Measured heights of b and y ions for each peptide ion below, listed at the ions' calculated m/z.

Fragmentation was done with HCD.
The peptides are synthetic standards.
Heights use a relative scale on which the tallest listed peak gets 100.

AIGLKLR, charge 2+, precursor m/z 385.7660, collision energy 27
175.12: 5 <y1>
185.13: 11 <b2>
242.15: 6 <b3>
265.19: 1 <y4++>
288.20: 4 <y2>
293.71: 26 <y5++>
350.25: 18 <y6++>
355.23: 2 <b4>
416.30: 12 <y3>
529.38: 6 <y4>
586.40: 100 <y5>
699.49: 3 <y6>

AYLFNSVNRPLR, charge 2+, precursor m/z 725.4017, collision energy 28
175.12: 100 <y1>
235.11: 97 <b2>
348.19: 71 <b3>
385.26: 74 <y3>
421.25: 10 <y7++>
478.28: 10 <y8++>
495.26: 13 <b4>
541.36: 8 <y4>
551.81: 14 <y9++>
608.35: 33 <y10++>
609.30: 7 <b5>
655.40: 9 <y5>
689.88: 24 <y11++>
696.34: 9 <b6>
795.40: 10 <b7>
955.54: 13 <y8>
1065.55: 55 <b9>
1102.61: 13 <y9>
1275.68: 53 <b11>

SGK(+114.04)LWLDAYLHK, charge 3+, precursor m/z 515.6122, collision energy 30
145.06: 5 <b2>
147.11: 6 <y1>
280.66: 2 <y4++>
284.17: 29 <y2>
316.18: 10 <y5++>
343.68: 7 <b5++>
373.70: 11 <y6++>
387.20: 20 <b3>
397.26: 15 <y3>
400.23: 2 <b6++>
430.24: 11 <y7++>
457.74: 3 <b7++>
500.28: 25 <b4>
523.28: 4 <y8++>
560.32: 24 <y4>
579.82: 4 <y9++>
631.36: 34 <y5>
686.36: 45 <b5>
700.89: 6 <y10++>
746.38: 100 <y6>
799.45: 6 <b6>
859.47: 31 <y7>
914.47: 5 <b7>
1045.55: 12 <y8>
1158.63: 4 <y9>

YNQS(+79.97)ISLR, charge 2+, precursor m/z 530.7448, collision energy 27
175.12: 43 <y1>
278.11: 53 <b2>
288.20: 24 <y2>
375.24: 100 <y3>
392.19: 24 <y6++>
406.17: 14 <b3>
449.21: 30 <y7++>
488.32: 31 <y4>
655.32: 35 <y5>
783.38: 16 <y6>
897.42: 25 <y7>

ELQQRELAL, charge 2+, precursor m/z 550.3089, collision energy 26
132.10: 75 <y1>
203.14: 100 <y2>
243.13: 25 <b2>
392.70: 25 <b6++>
429.25: 25 <y7++>
449.24: 25 <b7++>
484.76: 38 <b8++>
601.37: 25 <y5>
729.43: 62 <y6>
784.39: 38 <b6>
857.48: 88 <y7>
897.48: 100 <b7>
968.52: 50 <b8>

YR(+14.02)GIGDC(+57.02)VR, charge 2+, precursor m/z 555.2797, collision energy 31
175.12: 49 <y1>
274.19: 3 <y2>
334.19: 8 <b2>
391.21: 2 <b3>
418.69: 9 <b7++>
434.22: 97 <y3>
473.75: 7 <y8++>
504.29: 3 <b4>
561.31: 6 <b5>
606.27: 18 <y5>
676.34: 100 <b6>
719.35: 11 <y6>
776.37: 96 <y7>
836.37: 34 <b7>
935.44: 19 <b8>

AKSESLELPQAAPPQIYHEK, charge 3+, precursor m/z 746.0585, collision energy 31
147.11: 5 <y1>
200.14: 6 <b2>
276.16: 4 <y2>
413.21: 9 <y3>
416.21: 2 <b4>
457.74: 12 <y7++>
478.26: 5 <b9++>
503.25: 1 <b5>
506.27: 82 <y8++>
541.79: 2 <y9++>
542.29: 10 <b10++>
576.28: 10 <y4>
577.81: 11 <b11++>
613.32: 4 <b12++>
616.33: 5 <b6>
641.33: 3 <y11++>
689.36: 7 <y5>
689.86: 6 <y12++>
745.37: 25 <b7>
746.40: 37 <y13++>
817.42: 5 <y6>
858.46: 39 <b8>
912.48: 1 <b17++>
914.47: 29 <y7>
955.51: 3 <b9>
1011.53: 100 <y8>
1082.56: 12 <y9>
1083.57: 10 <b10>
1153.60: 11 <y10>
1154.61: 8 <b11>
1225.64: 11 <b12>
1281.66: 1 <y11>
1378.71: 5 <y12>

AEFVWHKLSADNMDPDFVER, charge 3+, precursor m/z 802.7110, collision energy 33
175.12: 13 <y1>
201.09: 28 <b2>
304.16: 2 <y2>
348.16: 25 <b3>
381.69: 13 <y6++>
403.23: 5 <y3>
447.22: 5 <b4>
550.30: 31 <y4>
633.30: 2 <b5>
642.82: 2 <b11++>
665.33: 10 <y5>
699.84: 2 <b12++>
762.38: 100 <y6>
770.36: 2 <b6>
818.89: 2 <y14++>
822.88: 2 <b14++>
877.41: 18 <y7>
887.41: 7 <y15++>
898.46: 2 <b7>
980.45: 3 <y16++>
1008.45: 7 <y8>
1098.57: 2 <b9>
1122.49: 5 <y9>
1237.52: 3 <y10>
1284.64: 2 <b11>
1395.58: 5 <y12>
1508.67: 3 <y13>

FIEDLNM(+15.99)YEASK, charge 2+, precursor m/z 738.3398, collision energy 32
147.11: 14 <y1>
234.14: 29 <y2>
261.16: 93 <b2>
305.18: 36 <y3>
390.20: 10 <b3>
429.69: 2 <y7++>
434.22: 33 <y4>
486.23: 1 <y8++>
505.23: 24 <b4>
597.29: 40 <y5>
618.31: 2 <b5>
664.81: 1 <y11++>
744.32: 23 <y6>
858.37: 52 <y7>
879.39: 2 <b7>
971.45: 29 <y8>
1086.48: 48 <y9>
1215.52: 100 <y10>

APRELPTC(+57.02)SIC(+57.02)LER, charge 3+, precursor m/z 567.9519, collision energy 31
169.10: 1 <b2>
175.12: 13 <y1>
284.17: 3 <b5++>
289.14: 7 <y4++>
304.16: 10 <y2>
325.20: 2 <b3>
332.69: 19 <b6++>
345.68: 4 <y5++>
383.22: 14 <b7++>
417.25: 19 <y3>
463.23: 7 <b8++>
469.22: 6 <y7++>
506.75: 7 <b9++>
563.29: 1 <b10++>
567.32: 63 <b5>
568.27: 5 <y9++>
577.28: 100 <y4>
690.36: 36 <y5>
765.43: 24 <b7>
767.38: 1 <y12++>
777.39: 68 <y6>
815.91: 3 <y13++>
925.46: 7 <b8>
937.42: 34 <y7>
1012.49: 12 <b9>
1038.47: 9 <y8>
1125.57: 3 <b10>
1135.52: 1 <y9>